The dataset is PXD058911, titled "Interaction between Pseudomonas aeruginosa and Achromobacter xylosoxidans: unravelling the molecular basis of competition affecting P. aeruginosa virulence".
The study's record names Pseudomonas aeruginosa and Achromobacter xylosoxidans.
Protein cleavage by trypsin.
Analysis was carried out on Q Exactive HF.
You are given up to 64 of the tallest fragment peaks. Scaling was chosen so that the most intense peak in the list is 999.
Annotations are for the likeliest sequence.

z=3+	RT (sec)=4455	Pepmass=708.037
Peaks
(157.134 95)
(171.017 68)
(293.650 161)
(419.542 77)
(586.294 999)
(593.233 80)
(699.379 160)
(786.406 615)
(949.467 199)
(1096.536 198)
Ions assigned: 586.294 is y5 | 293.650 is y5(2+) | 699.379 is y6 +L | 786.406 is y7 +S | 949.467 is y8 +Y | 1096.536 is y9 +F | 157.134 is a2
Candidate peptides:
* ALATQTAANLAFYSLPENAR (90%)
Modified residues: none
Elemental formula: C94H148N26O30
Theoretical neutral mass: 2121.0855 Da
Share of listed intensity explained: 92%
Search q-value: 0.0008
Organism: Pseudomonas aeruginosa
Stretches of unproven order: A1-A11, P16-R20